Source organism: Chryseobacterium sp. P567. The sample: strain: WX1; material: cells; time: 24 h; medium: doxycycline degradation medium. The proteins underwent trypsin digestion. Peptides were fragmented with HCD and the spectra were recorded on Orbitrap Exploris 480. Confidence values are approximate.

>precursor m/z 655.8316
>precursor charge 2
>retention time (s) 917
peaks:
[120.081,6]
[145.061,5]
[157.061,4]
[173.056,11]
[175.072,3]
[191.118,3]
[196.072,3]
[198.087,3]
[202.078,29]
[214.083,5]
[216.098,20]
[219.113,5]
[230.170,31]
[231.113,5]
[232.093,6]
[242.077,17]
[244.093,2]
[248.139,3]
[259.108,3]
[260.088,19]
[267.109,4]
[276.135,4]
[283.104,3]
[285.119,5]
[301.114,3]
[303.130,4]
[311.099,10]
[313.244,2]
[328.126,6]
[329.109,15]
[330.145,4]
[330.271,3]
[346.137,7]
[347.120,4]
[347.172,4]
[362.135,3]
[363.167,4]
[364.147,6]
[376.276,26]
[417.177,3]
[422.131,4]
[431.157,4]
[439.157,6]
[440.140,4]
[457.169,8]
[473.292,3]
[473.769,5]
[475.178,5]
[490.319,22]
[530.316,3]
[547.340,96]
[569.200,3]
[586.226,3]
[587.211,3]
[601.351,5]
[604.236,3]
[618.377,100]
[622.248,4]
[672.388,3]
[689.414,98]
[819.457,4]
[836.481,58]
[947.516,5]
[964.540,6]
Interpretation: DGSSQFAAGNK[+229.1629]
Assignment confidence: 0.99
Mods: a TMT 6/10/11-plex tag on K11 | Precursor error: +1.6 ppm | Bonds covered: 9 of 10 | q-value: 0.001 | Precursor neutral mass: 1309.649 Da
Assignments: y_1+ at 376.28, y_2+ at 490.32, y_3+ at 547.34, y_4+ at 618.38, y_5+ at 689.41, y_6+ at 836.48, y_7+ at 964.54, b_2+ at 173.06, b_3+ at 260.09, b_4+ at 347.12, b_5+ at 475.18, b_6+ at 622.25, y_2-NH3+ at 473.29, y_3-NH3+ at 530.32, y_4-NH3+ at 601.35, y_5-NH3+ at 672.39, y_6-NH3+ at 819.46, y_7-NH3+ at 947.52, b_3-H2O+ at 242.08, b_4-H2O+ at 329.11, b_5-H2O+ at 457.17, b_6-H2O+ at 604.24, a_2+ at 145.06, a_3+ at 232.09, int SS-H2O at 157.06, int SS at 175.07, int FA-CO at 191.12, int SQ-H2O at 198.09, int SQ at 216.10, int FA at 219.11, int QF-CO at 248.14, int QF at 276.14, int SSQ-H2O at 285.12, int SSQ at 303.13, int QFA at 347.17, int SQF at 363.17, immonium F at 120.08, tag ion at 230.17